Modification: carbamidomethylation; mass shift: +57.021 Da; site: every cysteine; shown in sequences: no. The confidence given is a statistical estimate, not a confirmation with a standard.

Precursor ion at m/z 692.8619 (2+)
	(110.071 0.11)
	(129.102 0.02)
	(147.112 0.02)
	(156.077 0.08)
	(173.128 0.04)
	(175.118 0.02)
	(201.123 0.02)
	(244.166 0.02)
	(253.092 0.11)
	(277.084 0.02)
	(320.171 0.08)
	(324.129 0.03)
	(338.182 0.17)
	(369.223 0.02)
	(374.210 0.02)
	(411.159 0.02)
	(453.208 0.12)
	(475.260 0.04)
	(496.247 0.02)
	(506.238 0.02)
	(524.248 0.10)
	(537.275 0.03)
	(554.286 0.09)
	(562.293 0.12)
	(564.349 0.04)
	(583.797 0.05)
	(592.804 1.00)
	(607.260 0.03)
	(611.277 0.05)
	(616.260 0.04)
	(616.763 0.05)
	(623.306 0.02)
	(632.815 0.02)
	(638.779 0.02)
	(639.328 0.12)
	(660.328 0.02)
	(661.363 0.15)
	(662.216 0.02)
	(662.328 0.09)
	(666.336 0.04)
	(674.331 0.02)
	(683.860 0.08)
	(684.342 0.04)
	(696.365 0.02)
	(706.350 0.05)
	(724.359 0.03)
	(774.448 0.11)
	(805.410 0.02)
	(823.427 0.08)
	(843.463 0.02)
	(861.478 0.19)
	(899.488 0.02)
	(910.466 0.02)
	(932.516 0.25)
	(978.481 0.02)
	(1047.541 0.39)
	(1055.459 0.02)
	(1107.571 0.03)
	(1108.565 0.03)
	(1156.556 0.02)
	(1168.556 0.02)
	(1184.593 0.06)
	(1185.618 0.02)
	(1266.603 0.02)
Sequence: SIHDASLVSTAQR
Posterior probability: 99%
Mods: none
Monoisotopic mass: 1383.7106 Da
Precursor error: -1.0 ppm
Share of listed intensity explained: 78%
Stretches of unproven order: S1-I2, A11-Q12
Assignments:
	(110.071 0.11) [imm H]
	(129.102 0.02) [unassigned]
	(147.112 0.02) [unassigned]
	(156.077 0.08) [unassigned]
	(173.128 0.04) [a2]
	(175.118 0.02) [y1]
	(201.123 0.02) [b2]
	(244.166 0.02) [unassigned]
	(253.092 0.11) [HD internal]
	(277.084 0.02) [unassigned]
	(320.171 0.08) [b3-H2O]
	(324.129 0.03) [HDA internal]
	(338.182 0.17) [b3]
	(369.223 0.02) [unassigned]
	(374.210 0.02) [y3]
	(411.159 0.02) [HDAS internal]
	(453.208 0.12) [b4]
	(475.260 0.04) [y4]
	(496.247 0.02) [a5]
	(506.238 0.02) [b5-H2O]
	(524.248 0.10) [b5]
	(537.275 0.03) [unassigned]
	(554.286 0.09) [unassigned]
	(562.293 0.12) [y5]
	(564.349 0.04) [unassigned]
	(583.797 0.05) [y11-H2O++]
	(592.804 1.00) [y11++]
	(607.260 0.03) [unassigned]
	(611.277 0.05) [b6]
	(616.260 0.04) [unassigned]
	(616.763 0.05) [unassigned]
	(623.306 0.02) [unassigned]
	(632.815 0.02) [unassigned]
	(638.779 0.02) [unassigned]
	(639.328 0.12) [unassigned]
	(660.328 0.02) [unassigned]
	(661.363 0.15) [y6]
	(662.216 0.02) [unassigned]
	(662.328 0.09) [unassigned]
	(666.336 0.04) [unassigned]
	(674.331 0.02) [unassigned]
	(683.860 0.08) [prec-H2O++]
	(684.342 0.04) [prec-NH3++]
	(696.365 0.02) [a7]
	(706.350 0.05) [b7-H2O]
	(724.359 0.03) [b7]
	(774.448 0.11) [y7]
	(805.410 0.02) [b8-H2O]
	(823.427 0.08) [b8]
	(843.463 0.02) [y8-H2O]
	(861.478 0.19) [y8]
	(899.488 0.02) [unassigned]
	(910.466 0.02) [b9]
	(932.516 0.25) [y9]
	(978.481 0.02) [unassigned]
	(1047.541 0.39) [y10]
	(1055.459 0.02) [unassigned]
	(1107.571 0.03) [unassigned]
	(1108.565 0.03) [unassigned]
	(1156.556 0.02) [unassigned]
	(1168.556 0.02) [unassigned]
	(1184.593 0.06) [y11]
	(1185.618 0.02) [unassigned]
	(1266.603 0.02) [unassigned]

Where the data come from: The data were collected using HCD fragmentation. Material: synthetic peptides.